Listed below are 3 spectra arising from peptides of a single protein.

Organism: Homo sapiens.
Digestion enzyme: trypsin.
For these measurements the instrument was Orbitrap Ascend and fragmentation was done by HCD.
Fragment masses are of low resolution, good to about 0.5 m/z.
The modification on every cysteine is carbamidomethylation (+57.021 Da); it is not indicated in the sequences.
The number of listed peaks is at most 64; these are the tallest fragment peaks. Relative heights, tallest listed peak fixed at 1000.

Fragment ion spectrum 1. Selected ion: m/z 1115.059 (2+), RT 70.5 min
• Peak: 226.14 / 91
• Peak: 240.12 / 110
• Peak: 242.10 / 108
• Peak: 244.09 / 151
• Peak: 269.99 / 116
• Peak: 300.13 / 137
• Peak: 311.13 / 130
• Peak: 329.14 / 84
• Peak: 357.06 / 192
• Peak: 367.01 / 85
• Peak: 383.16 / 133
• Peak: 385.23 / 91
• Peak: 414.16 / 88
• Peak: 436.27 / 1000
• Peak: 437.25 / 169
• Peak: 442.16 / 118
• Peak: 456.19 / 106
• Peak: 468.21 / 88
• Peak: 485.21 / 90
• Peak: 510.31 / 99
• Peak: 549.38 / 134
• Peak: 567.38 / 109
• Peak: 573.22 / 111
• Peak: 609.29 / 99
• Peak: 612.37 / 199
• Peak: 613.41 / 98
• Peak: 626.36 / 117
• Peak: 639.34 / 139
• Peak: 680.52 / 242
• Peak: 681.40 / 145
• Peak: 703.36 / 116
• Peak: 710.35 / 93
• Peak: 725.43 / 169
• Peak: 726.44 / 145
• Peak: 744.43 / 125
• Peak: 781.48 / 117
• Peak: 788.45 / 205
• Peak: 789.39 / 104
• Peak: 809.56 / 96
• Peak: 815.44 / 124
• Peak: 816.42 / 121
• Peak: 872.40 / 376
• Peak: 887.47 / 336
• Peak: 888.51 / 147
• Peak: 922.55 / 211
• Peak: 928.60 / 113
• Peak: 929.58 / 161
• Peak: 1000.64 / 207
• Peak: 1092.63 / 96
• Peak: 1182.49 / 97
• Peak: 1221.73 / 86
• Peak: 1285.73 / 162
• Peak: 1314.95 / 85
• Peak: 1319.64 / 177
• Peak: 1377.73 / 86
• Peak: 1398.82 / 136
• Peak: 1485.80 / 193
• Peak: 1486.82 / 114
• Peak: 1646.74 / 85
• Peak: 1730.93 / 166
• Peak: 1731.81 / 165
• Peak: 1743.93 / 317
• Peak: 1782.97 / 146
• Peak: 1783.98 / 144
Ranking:
1) DAGIEPGPDTYLALLNAYAEK[Label:13C(6)15N(2)], 0.99
Ions assigned: 872.40 y16 2+; 1743.93 y16; 680.52 y12-H2O 2+; 1000.64 y9; 612.37 a7; 357.06 b4; 929.58 y8; 244.09 b3; 816.42 y7; 703.36 y6; 226.14 b3-H2O; 468.21 b5-H2O; 1377.73 y12; 1646.74 y15; 329.14 a4

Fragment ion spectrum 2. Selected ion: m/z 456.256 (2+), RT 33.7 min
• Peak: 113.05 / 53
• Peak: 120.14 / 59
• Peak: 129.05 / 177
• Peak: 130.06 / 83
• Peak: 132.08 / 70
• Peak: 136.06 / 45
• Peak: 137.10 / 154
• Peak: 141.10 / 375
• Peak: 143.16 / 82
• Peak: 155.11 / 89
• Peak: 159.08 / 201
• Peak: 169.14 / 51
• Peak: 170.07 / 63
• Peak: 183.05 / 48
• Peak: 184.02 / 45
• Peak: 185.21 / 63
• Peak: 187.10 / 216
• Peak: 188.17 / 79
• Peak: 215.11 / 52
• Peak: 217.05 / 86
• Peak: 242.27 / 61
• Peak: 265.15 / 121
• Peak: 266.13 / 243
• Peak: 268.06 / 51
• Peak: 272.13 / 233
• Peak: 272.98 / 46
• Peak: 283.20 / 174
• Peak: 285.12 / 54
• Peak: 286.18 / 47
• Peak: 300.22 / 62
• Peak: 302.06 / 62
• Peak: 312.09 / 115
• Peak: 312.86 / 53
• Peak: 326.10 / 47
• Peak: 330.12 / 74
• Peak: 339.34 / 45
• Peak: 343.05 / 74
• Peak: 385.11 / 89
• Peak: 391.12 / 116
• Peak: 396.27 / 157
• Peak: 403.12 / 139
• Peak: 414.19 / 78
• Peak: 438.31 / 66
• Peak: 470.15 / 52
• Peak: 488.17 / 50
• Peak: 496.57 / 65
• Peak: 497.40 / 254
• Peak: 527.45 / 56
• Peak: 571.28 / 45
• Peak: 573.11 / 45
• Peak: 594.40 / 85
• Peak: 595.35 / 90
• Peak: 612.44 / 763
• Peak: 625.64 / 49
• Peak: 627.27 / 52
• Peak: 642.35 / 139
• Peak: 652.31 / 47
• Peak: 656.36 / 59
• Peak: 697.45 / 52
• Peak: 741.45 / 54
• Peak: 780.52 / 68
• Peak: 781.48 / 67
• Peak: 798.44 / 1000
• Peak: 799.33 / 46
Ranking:
1) IWDTLQK[Label:13C(6)15N(2)], 0.99
Ions assigned: 798.44 y6; 612.44 y5; 497.40 y4; 266.13 y2-NH3; 272.13 a2; 159.08 imm(W); 283.20 y2; 396.27 y3; 137.10 y1-H2O; 265.15 y2-H2O; 595.35 y5-NH3; 155.11 y1; 594.40 y5-H2O; 780.52 y6-H2O; 300.22 b2; 799.33 y6 isotope

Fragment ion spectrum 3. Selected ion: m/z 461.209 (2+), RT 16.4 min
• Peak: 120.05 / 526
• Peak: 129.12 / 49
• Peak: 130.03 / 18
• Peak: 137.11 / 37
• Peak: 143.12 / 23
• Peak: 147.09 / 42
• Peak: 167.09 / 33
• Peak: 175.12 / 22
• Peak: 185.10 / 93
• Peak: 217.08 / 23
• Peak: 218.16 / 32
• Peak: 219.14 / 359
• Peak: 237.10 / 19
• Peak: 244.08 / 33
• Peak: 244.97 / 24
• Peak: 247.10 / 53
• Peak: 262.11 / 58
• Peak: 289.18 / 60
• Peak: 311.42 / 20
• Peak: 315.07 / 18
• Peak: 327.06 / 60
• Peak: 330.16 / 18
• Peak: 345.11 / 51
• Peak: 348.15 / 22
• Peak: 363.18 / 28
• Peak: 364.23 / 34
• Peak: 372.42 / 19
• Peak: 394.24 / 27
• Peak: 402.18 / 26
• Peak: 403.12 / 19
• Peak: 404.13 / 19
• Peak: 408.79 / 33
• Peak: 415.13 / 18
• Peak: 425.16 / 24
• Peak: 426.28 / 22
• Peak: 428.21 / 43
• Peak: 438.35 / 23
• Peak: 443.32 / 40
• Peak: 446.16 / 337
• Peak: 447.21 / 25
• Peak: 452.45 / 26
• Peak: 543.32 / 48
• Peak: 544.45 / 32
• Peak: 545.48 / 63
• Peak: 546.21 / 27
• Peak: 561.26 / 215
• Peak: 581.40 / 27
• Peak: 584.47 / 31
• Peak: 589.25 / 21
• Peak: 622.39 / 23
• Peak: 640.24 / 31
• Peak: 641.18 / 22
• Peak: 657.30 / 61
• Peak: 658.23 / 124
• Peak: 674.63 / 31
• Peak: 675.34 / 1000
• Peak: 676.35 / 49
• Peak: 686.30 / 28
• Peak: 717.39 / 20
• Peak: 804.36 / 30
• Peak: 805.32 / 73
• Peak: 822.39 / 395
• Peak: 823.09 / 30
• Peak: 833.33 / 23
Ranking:
1) VFNDTCR[Label:13C(6)15N(4)], 0.99
Ions assigned: 675.34 y5; 120.05 imm(F); 822.39 y6; 219.14 a2; 446.16 y3; 561.26 y4; 658.23 y5-NH3; 185.10 y1; 805.32 y6-NH3; 657.30 y5-H2O; 247.10 b2; 345.11 y2; 676.35 y5 isotope; 428.21 y3-H2O; 167.09 y1-H2O; 804.36 y6-H2O; 447.21 y3 isotope

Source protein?
Leucine-rich PPR motif-containing protein, mitochondrial (LRPPRC, P42704).

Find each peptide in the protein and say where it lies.
VFNDTCR (108-114), IWDTLQK (149-155), DAGIEPGPDTYLALLNAYAEK (260-280).

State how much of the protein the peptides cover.
35 out of 1394 residues (3%).